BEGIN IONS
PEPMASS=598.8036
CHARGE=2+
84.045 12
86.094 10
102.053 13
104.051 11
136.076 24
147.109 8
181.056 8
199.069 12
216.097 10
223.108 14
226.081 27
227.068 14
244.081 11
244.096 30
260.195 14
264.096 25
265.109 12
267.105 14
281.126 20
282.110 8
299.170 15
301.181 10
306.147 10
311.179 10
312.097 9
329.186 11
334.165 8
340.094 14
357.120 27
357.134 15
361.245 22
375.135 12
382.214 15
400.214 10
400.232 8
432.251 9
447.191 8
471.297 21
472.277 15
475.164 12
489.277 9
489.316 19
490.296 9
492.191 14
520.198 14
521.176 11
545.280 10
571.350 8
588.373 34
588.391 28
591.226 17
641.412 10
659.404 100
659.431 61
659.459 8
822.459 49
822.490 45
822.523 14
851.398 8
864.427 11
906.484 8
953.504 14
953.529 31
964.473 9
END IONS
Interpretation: ENMYAVQTLK
Match confidence: high
Other candidates: nothing close
Modified residues: none; Precursor mass error: +1.6 ppm; Matched intensity: 45%; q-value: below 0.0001; Protein: Epsin-1 (EPN1, Q9Y6I3); Species: Homo sapiens; Residues the ladder does not order: E1-N2, V6-Q7, L9-K10
Marked peaks: {"84.045": "immonium E-H2O", "86.094": "immonium L/I", "104.051": "immonium M", "136.076": "immonium Y", "216.097": "a2", "226.081": "b2-H2O", "227.068": "b2-NH3", "244.096": "b2", "260.195": "y2", "299.170": "internal-AVQ", "357.120": "b3-H2O", "361.245": "y3", "375.135": "b3", "471.297": "y4-H2O", "472.277": "y4-NH3", "521.176": "b4-NH3", "571.350": "y5-NH3", "588.373": "y5", "591.226": "b5-H2O", "659.404": "y6", "822.459": "y7", "953.504": "y8"}

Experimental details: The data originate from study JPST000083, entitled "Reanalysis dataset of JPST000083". Sampled organism(s): Homo sapiens. Proteins were subjected to digestion with trypsin. Recorded on TripleTOF 5600.